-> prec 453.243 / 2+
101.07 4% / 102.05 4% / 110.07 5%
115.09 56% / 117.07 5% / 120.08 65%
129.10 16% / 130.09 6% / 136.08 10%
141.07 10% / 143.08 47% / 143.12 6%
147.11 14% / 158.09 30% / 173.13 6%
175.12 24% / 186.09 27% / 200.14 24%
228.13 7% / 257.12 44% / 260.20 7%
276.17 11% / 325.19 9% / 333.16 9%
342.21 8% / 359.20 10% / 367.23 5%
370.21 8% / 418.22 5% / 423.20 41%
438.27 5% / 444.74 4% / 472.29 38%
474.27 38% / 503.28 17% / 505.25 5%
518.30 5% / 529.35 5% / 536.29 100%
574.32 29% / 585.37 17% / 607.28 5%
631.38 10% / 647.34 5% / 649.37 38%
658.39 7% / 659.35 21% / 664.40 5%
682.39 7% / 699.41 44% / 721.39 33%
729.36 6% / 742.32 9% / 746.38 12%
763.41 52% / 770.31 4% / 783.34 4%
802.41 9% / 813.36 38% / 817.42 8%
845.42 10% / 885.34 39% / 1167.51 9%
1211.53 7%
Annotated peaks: 175.12 y1+ +R | 276.17 y2+ +T | 423.20 y3+ +M(ox) | 536.29 y4+ +L | 649.37 y5+ +L | 325.19 y5++ | 763.41 y6+ +N | 143.08 b2+ +AA | 257.12 b3+ +N | 370.21 b4+ +L | 158.09 y1-NH3+ | 359.20 y3-CH4SO+ | 472.29 y4-CH4SO+ | 585.37 y5-CH4SO+ | 699.41 y6-CH4SO+ | 746.38 y6-NH3+ | 817.42 y7-NH3+ | 115.09 a2+ | 342.21 a4+ | 186.09 AN internal | 200.14 NL-CO internal | 228.13 NL internal
Top candidate: AANLLM(ox)TR (90%)
Mods: oxidation on M6
Chemical formula: C37H68N12O12S
Calculated mass: 904.4800 Da
Share of listed intensity explained: 56%
Cleavages seen: 6 of 7
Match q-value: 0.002
Stretches of unproven order: none

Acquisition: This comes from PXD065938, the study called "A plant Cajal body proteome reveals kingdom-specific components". The sample is from Nicotiana benthamiana. Recorded for this sample: material: leaf nuclear fractions and isolated Cajal bodies; extract: fluorescence-activated sorted nuclei and particles, crosslink reversed; method: label-free, Orbitrap Exploris 480, top20 HCD; pooled peak list. For digestion, trypsin was used. Processing: isotope clusters collapsed and converted to charge 1; other peaks left as measured.